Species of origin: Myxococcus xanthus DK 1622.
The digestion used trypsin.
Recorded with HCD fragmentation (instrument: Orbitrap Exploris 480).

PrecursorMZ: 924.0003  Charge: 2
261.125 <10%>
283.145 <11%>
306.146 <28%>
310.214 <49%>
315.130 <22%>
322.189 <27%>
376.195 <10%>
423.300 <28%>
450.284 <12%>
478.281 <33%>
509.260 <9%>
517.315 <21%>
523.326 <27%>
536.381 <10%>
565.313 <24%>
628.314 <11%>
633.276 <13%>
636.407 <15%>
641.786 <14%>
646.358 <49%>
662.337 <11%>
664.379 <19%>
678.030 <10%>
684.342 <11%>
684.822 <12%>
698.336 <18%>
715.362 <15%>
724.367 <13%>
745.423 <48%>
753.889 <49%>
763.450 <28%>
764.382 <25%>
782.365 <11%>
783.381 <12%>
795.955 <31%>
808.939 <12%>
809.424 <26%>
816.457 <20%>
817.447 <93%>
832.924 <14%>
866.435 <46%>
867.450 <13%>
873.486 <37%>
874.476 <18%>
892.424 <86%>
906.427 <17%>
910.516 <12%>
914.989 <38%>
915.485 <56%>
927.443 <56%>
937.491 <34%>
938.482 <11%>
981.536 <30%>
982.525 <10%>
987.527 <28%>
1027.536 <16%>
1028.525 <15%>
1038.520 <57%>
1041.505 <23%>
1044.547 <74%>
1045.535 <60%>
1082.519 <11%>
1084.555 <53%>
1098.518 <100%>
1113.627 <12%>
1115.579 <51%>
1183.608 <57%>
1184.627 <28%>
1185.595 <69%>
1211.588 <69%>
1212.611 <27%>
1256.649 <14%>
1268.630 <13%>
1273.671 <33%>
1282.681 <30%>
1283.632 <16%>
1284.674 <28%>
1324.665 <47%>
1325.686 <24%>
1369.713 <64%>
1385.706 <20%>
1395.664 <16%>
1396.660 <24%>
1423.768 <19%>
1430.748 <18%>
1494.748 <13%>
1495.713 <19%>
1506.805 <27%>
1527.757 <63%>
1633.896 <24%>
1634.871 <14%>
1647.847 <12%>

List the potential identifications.
IGAVHSVVFAGFSSEALR, probability 90%

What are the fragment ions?
ion	m/z
a5	450.284
b5	478.281
b6	565.313
b7-H2O	646.358
y6	662.337
b7	664.379
b8-H2O	745.423
y14^2	753.889
b8	763.450
y7	809.424
y8	866.435
y17^2	867.450
b9	910.516
precursor-H2O^2	914.989
precursor-NH3^2	915.485
y9	937.491
b10	981.536
y10	1084.555
y11	1183.608
y12	1282.681
y13	1369.713